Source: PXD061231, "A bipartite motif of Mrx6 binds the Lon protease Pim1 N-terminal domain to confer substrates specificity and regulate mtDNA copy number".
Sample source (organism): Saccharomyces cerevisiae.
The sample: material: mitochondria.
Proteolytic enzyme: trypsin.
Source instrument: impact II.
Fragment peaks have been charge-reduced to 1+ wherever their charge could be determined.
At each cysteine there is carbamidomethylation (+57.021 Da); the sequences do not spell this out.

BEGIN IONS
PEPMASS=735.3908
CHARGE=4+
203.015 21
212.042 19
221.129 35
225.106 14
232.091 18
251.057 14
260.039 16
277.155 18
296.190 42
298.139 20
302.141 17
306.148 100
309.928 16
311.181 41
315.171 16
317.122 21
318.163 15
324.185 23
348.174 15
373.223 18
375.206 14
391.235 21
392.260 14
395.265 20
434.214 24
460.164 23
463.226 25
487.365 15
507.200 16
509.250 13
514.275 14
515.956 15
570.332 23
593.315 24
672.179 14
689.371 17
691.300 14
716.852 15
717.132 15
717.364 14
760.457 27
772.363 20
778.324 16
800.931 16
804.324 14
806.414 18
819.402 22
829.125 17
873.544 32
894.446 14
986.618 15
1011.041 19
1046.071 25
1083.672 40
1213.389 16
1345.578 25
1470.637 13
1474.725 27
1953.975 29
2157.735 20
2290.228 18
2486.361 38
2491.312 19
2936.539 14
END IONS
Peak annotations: 324.185 (y6++) | 760.457 (y7) | 873.544 (y8) | 986.618 (y9) | 1083.672 (y10) | 277.155 (b2) | 463.226 (b4) | 819.402 (b16-H2O++)
Plausible peptides:
- LYGEGTAIPDSHDVVTEAPLIIQTAISK, 90%
Formula: C131H212N32O44
Monoisotopic mass: 2937.5335 Da
Share of listed intensity explained: 15%
Backbone bonds with an ion: 7 of 27
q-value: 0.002
Protein match: Peroxisomal hydratase-dehydrogenase-epimerase (FOX2, Q02207)
Location: 367-394